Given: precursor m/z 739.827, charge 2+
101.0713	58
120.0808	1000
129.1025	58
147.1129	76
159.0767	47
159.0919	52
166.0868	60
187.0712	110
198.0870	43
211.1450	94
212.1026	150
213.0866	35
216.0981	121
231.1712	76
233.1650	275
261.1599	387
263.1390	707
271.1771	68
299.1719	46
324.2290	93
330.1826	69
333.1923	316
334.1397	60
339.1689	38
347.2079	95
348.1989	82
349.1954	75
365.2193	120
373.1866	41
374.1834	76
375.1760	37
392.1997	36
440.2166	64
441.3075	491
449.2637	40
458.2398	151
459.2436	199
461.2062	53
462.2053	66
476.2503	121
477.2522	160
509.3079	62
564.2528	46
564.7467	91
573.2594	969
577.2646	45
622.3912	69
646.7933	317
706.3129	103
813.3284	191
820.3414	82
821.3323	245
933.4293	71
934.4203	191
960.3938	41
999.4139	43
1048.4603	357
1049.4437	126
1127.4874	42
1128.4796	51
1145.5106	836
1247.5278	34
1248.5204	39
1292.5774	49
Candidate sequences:
- ADFPNLDEEN(deam)WK (98%)
Elemental formula: C66H91N15O24
Explained intensity: 51%
Residues whose order the peaks leave open: A1-D2, D7-E8, E9-N10
Annotation:
101.0713	58 = unknown
120.0808	1000 = imm(F)
129.1025	58 = y_1-H2O
147.1129	76 = y_1
159.0767	47 = a_2
159.0919	52 = imm(W)
166.0868	60 = unknown
187.0712	110 = b_2
198.0870	43 = unknown
211.1450	94 = unknown
212.1026	150 = internal-PN
213.0866	35 = unknown
216.0981	121 = unknown
231.1712	76 = unknown
233.1650	275 = unknown
261.1599	387 = unknown
263.1390	707 = unknown
271.1771	68 = unknown
299.1719	46 = unknown
324.2290	93 = unknown
330.1826	69 = unknown
333.1923	316 = y_2
334.1397	60 = b_3
339.1689	38 = unknown
347.2079	95 = unknown
348.1989	82 = unknown
349.1954	75 = unknown
365.2193	120 = unknown
373.1866	41 = unknown
374.1834	76 = unknown
375.1760	37 = unknown
392.1997	36 = unknown
440.2166	64 = internal-PNLD
441.3075	491 = unknown
449.2637	40 = unknown
458.2398	151 = unknown
459.2436	199 = unknown
461.2062	53 = unknown
462.2053	66 = unknown
476.2503	121 = unknown
477.2522	160 = unknown
509.3079	62 = unknown
564.2528	46 = y_9-H2O(2+)
564.7467	91 = y_9-NH3(2+)
573.2594	969 = y_9(2+)
577.2646	45 = y_4
622.3912	69 = unknown
646.7933	317 = y_10(2+)
706.3129	103 = unknown
813.3284	191 = unknown
820.3414	82 = unknown
821.3323	245 = y_6
933.4293	71 = unknown
934.4203	191 = y_7
960.3938	41 = unknown
999.4139	43 = unknown
1048.4603	357 = y_8
1049.4437	126 = unknown
1127.4874	42 = unknown
1128.4796	51 = y_9-NH3
1145.5106	836 = y_9
1247.5278	34 = unknown
1248.5204	39 = unknown
1292.5774	49 = y_10

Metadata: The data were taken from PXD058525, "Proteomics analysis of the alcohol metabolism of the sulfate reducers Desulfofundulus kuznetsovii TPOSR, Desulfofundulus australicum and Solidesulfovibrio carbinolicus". Conditions of this sample: organism: Desulfofundulus kuznetsovii; strain: TPOSR; material: cells; genotype: wild type; treatment: electron donor: butanol; dose: 5 mM; medium: sulfate basal medium with cobalt and vitamin B12; time: mid-exponential phase; setting: 55 °C. Proteolysis: trypsin. Data were collected with HCD fragmentation on Orbitrap Exploris 480.